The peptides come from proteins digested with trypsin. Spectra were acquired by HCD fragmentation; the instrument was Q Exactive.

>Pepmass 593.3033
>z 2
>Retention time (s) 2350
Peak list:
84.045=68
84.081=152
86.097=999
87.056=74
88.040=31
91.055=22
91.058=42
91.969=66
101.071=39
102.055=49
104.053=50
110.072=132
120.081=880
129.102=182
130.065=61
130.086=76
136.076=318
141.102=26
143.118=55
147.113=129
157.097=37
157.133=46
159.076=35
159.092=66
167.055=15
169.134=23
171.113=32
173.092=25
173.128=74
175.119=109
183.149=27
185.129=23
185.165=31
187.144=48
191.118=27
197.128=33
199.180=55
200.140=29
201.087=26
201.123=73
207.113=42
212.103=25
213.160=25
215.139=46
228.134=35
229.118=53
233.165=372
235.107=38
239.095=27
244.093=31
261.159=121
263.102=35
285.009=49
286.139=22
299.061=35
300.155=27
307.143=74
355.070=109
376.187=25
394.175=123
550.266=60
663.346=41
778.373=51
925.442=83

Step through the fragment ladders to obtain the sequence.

Precursor at m/z 593.3033 and 2+, hence neutral mass 1184.592 Da.

Reading from the C-terminal end, the y series starts at water plus a proton (19.018):
y1 147.113: +128.095 = K
y2 307.143: +160.030 = C(+57.02)
y3 394.175: +87.032 = S
y 550.266: +156.091 = maybe R, or G + V; order not shown
y 663.346: +113.080 = L/I
y 778.373: +115.027 = D
y 925.442: +147.069 = F
Gap from the last y ion to MH+: 260.16 = maybe F + L/I; order not shown

Together the steps give [260.16]FDL[156.091]SC(+57.02)K, with each open stretch written as its mass. Mass does not tell L from I, so L stands for either.

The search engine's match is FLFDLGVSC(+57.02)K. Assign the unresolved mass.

FL accounts for the 260.16 gap (calc. 260.152).
GV accounts for the 156.091 gap (calc. 156.090).
Whole peptide: calculated 1184.590 Da, measured 1184.592.

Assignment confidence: secure
Ion assignments: Imm-K-NH3 = 84.081, Imm-L/I = 86.097, Imm-D = 88.040, Imm-F = 120.081, y(1)-H2O = 129.102, y(1)-NH3 = 130.086, internal-LG-CO = 143.118, y(1) = 147.113, internal-GV = 157.097, internal-LG = 171.113, internal-DL-CO = 201.123, internal-DL = 229.118, a(2) = 233.165, internal-FD-CO = 235.107, b(2) = 261.159, internal-FD = 263.102, internal-DLG = 286.139, y(2) = 307.143, internal-LFD = 376.187, y(3) = 394.175, y(5) = 550.266, y(6) = 663.346, y(7) = 778.373, y(8) = 925.442